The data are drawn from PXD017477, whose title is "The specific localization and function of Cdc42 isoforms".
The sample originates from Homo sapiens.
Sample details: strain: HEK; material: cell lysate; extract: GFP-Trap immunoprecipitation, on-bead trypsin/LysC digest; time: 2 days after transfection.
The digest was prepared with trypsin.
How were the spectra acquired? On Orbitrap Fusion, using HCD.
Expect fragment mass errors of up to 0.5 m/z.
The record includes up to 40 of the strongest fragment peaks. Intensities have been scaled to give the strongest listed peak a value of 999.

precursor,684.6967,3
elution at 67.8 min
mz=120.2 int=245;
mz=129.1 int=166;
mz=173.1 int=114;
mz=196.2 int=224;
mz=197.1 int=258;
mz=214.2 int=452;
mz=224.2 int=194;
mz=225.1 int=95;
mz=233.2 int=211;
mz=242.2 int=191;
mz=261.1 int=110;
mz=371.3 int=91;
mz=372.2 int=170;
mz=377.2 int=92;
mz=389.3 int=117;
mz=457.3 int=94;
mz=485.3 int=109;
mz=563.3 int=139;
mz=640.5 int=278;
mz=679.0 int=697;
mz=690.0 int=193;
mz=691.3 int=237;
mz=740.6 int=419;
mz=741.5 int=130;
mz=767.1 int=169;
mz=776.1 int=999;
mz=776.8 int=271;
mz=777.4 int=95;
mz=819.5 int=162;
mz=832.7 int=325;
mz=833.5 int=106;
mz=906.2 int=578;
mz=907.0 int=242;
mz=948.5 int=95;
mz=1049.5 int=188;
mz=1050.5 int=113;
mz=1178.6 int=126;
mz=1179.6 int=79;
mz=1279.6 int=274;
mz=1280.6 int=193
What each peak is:
y3	377.2
y4	563.3
y5	691.3
y6	819.5
y7	948.5
y8	1049.5
y9	1178.6
y10	1279.6
y10(2+)	640.5
y11(2+)	690.0
y12(2+)	740.6
y13(2+)	776.1
y14(2+)	832.7
y15(2+)	906.2
b2	242.2
b3	389.3
y13-18(2+)	767.1
b2-18	224.2
b3-18	371.3
b3-17	372.2
b4-17	485.3
a2	214.2
p-18(3+)	679.0
imm(F)	120.2
y8 13C	1050.5
y9 13C	1179.6
y10 13C	1280.6
Peptide matches:
#1 QLFIATVTETEKQWTTR 0.99
PTMs: none
Monoisotopic mass: 2051.0688 Da
Precursor error: -0.2 ppm
Share of listed intensity explained: 77%
Bond coverage: 13 of 16
Protein: Zinc-regulated GTPase metalloprotein activator 1A (ZNG1A, Q9BRT8)
Position in protein: 371-387
Taxon: Homo sapiens
Measured neutral mass: 2051.068 Da